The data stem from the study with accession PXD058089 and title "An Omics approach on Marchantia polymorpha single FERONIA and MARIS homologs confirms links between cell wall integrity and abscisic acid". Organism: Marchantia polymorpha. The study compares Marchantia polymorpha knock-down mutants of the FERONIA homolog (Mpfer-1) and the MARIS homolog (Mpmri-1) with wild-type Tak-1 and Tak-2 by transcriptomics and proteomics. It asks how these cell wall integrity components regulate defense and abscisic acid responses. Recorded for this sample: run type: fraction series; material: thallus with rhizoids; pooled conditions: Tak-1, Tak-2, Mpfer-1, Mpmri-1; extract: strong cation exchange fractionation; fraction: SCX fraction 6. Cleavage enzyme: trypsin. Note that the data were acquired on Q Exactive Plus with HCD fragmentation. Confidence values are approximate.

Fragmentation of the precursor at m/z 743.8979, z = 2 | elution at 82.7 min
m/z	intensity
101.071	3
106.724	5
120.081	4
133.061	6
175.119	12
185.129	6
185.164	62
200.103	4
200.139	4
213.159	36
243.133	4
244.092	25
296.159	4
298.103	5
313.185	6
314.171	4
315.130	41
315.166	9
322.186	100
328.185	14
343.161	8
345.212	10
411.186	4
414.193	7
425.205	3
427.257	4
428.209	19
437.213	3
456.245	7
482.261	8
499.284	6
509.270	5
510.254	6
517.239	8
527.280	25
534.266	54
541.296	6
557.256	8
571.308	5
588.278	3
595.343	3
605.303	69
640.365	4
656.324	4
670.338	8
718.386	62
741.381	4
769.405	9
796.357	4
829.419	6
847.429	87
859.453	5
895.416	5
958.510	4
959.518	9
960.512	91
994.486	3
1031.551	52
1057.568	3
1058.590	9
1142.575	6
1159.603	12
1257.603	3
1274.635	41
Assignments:
- 322.186: y(2)
- 960.512: y(8)
- 847.429: y(7)
- 605.303: y(5)
- 718.386: y(6)
- 185.164: a(2)
- 534.266: y(4)
- 1031.551: y(9)
- 315.130: internal-DQA
- 1274.635: y(11)
- 213.159: b(2)
- 244.092: internal-DQ
- 527.280: b(5)
- 328.185: b(3)
- 175.119: y(1)
- 1159.603: y(10)
- 769.405: b(7)
- 343.161: internal-VDQ
- 517.239: y(4)-NH3
- 456.245: b(4)
- 829.419: y(7)-H2O
- 510.254: b(5)-NH3
- 499.284: a(5)
- 313.185: internal-QAL
- 1142.575: y(10)-NH3
- 185.129: internal-AL
- 509.270: b(5)-H2O
- 314.171: internal-ALE
- 640.365: b(6)
- 243.133: internal-LE
- 296.159: internal-ALE-H2O
- 120.081: imm. F
- 427.257: internal-ALEI
- 200.103: internal-QA
- 1257.603: y(11)-NH3
- 101.071: imm. Q
- 437.213: y(3)
- 588.278: y(5)-NH3
Assignment: LVDQALEIAPDFR
Match probability: 99%
Alternative assignments: n/a
Modifications: none
Molecular formula: C67H107N17O21
Calculated mass: 1485.7827 Da
Precursor mass error: -1.0 ppm
Backbone bonds with an ion: 11 of 12
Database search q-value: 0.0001
Stretches of unproven order: L1-V2